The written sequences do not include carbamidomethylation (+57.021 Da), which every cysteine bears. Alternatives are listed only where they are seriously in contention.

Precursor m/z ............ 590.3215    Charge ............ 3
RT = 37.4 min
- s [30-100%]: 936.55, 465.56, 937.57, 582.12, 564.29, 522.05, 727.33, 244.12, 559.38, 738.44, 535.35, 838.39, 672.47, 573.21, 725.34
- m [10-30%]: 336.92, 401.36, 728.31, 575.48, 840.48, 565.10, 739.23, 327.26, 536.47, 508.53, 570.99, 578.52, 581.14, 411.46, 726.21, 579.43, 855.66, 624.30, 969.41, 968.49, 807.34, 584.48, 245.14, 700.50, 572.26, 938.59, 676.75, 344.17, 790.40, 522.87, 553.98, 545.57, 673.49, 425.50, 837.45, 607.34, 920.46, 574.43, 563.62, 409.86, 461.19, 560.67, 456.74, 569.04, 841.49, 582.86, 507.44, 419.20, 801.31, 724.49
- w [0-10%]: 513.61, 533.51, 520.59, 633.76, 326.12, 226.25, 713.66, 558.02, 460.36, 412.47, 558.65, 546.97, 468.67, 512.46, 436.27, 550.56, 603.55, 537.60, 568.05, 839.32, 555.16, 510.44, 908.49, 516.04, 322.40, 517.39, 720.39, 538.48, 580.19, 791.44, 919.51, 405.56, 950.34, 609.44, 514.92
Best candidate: RPAPLHEQLYQNFR 99%
Chemical formula: C80H121N25O21; Theoretical neutral mass: 1767.9169 Da; Matched intensity: 30%; Backbone bonds with an ion: 8 of 13; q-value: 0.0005
Annotation:
322.40 → y(2)
436.27 → y(3)
564.29 → y(4)
727.33 → y(5)
840.48 → y(6)
968.49 → y(7)
535.35 → b(5)
672.47 → b(6)
336.92 → b(6)^2+
401.36 → b(7)^2+
465.56 → b(8)^2+
522.05 → b(9)^2+
603.55 → b(10)^2+
724.49 → b(12)^2+
419.20 → y(3)-NH3
517.39 → b(5)-H2O
536.47 → b(5) 13C
565.10 → y(4) 13C
673.49 → b(6) 13C
728.31 → y(5) 13C
841.49 → y(6) 13C

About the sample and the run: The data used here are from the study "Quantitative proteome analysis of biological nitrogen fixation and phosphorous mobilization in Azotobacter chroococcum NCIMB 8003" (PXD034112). The sample: organism: Azotobacter chroococcum; strain: NCIMB 8003; material: cells. Proteolytic enzyme: trypsin. The peptide ions were fragmented by CID; the mass spectrometer was Orbitrap Fusion. Fragment tolerance: 0.5 m/z.